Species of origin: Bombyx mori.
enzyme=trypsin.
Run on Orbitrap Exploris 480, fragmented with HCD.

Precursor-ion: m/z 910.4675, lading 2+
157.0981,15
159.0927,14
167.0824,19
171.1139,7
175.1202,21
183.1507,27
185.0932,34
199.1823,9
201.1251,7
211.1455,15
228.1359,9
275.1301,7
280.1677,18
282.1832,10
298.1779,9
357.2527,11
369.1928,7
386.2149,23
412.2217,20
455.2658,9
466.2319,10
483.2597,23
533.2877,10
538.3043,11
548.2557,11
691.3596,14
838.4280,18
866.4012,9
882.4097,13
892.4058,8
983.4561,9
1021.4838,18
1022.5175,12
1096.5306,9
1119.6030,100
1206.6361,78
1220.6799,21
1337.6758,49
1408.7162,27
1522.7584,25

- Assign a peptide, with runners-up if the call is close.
  PSLNAMSPLAFSAFPNR, 0.99

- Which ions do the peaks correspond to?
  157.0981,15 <a(2)>
159.0927,14 <?>
167.0824,19 <b(2)-H2O>
171.1139,7 <?>
175.1202,21 <y(1)>
183.1507,27 <internal PL-CO>
185.0932,34 <b(2)>
199.1823,9 <?>
201.1251,7 <internal SL>
211.1455,15 <internal PL>
228.1359,9 <internal LN>
275.1301,7 <?>
280.1677,18 <b(3)-H2O>
282.1832,10 <internal PLA>
298.1779,9 <b(3)>
357.2527,11 <?>
369.1928,7 <y(3)-NH3>
386.2149,23 <y(3)>
412.2217,20 <b(4)>
455.2658,9 <a(5)>
466.2319,10 <b(5)-NH3>
483.2597,23 <b(5)>
533.2877,10 <y(4)>
538.3043,11 <?>
548.2557,11 <?>
691.3596,14 <y(6)>
838.4280,18 <y(7)>
866.4012,9 <?>
882.4097,13 <?>
892.4058,8 <?>
983.4561,9 <?>
1021.4838,18 <?>
1022.5175,12 <?>
1096.5306,9 <?>
1119.6030,100 <y(10)>
1206.6361,78 <y(11)>
1220.6799,21 <?>
1337.6758,49 <y(12)>
1408.7162,27 <y(13)>
1522.7584,25 <y(14)>

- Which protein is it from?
  Inter-alpha-trypsin inhibitor heavy chain H4-like (A0A8R2HM57), residues 719 to 735; number of other genes with the same peptide: 1.

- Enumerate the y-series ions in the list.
  y1, y3, y4, y6, y7, y10, y11, y12, y13 and y14.